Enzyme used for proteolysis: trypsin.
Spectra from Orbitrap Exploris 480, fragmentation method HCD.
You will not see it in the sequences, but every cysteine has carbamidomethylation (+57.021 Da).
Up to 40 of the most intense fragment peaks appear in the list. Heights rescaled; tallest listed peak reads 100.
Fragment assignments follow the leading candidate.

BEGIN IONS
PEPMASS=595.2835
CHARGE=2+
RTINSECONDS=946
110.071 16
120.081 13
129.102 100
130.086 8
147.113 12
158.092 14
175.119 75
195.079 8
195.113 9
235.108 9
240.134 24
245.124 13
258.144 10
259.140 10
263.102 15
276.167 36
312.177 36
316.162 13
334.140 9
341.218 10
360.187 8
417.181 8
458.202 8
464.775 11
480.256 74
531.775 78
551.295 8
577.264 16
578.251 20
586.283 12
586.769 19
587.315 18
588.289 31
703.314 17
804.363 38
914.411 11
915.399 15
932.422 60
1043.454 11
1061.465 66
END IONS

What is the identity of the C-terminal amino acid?
Residue: arginine (R).

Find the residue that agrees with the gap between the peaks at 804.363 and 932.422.
Delta = 128.059; match: glutamine (Q) (residue mass 128.059).

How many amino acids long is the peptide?
It contains 9 residues.

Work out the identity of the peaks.
y1 +R (175.119) | y2 +H (312.177) | y4 +FE (588.289) | y5 +D (703.314) | y6 +T (804.363) | y7 +Q (932.422) | y8 +E (1061.465) | b2 +KE (258.144) | y1-NH3 (158.092) | y7-H2O (914.411) | y7-NH3 (915.399) | y7-NH3++ (458.202) | y8-H2O (1043.454) | b2-H2O (240.134) | prec-H2O++ (586.283) | prec-NH3++ (586.769) | int DF-CO (235.108) | int DF (263.102) | immonium H (110.071) | immonium F (120.081)

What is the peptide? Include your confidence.
1. KEQTDFEHR	very high

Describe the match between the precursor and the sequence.
Theoretical m/z 595.2835; mass error +0.1 ppm.

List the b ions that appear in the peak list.
b2.